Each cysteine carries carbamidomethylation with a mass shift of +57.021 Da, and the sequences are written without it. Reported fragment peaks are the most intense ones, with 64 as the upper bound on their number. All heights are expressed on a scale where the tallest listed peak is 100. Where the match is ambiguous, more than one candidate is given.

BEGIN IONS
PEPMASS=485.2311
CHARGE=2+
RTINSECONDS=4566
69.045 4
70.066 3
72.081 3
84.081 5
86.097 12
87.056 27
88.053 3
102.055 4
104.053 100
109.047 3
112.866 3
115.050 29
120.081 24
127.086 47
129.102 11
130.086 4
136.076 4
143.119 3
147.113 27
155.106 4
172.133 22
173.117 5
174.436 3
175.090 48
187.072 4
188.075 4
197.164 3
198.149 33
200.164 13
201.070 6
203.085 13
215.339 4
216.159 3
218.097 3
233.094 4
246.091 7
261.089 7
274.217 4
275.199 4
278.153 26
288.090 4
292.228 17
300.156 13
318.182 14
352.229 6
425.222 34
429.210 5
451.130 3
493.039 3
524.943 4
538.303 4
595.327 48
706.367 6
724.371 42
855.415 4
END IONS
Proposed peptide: [Carbamyl]-AMEGIFMK 0.99
Mods: carbamylation on the N-terminus
Order not shown by the fragments: none
Ion assignments: y1 +K = 147.113; y2 +M = 278.153; y3 +F = 425.222; y4 +I = 538.303; y5 +G = 595.327; y6 +E = 724.371; y7 +M = 855.415; b1 +[Carbamyl]-A = 115.050; b2 +M = 246.091; y1-18 = 129.102; y1-17 = 130.086; a1 = 87.056; a2 = 218.097; int EG = 187.072; int ME-28 = 233.094; int ME = 261.089; int EGI = 300.156; int GIF = 318.182; K-17 immonium = 84.081; L/I immonium = 86.097; E immonium = 102.055; M immonium = 104.053; F immonium = 120.081

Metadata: organism=Homo sapiens. Experimental condition: strain: U2OS; extract: His10-SUMO-2 conjugate purification (denaturing). Digestion protease: trypsin. Which fragmentation method? HCD.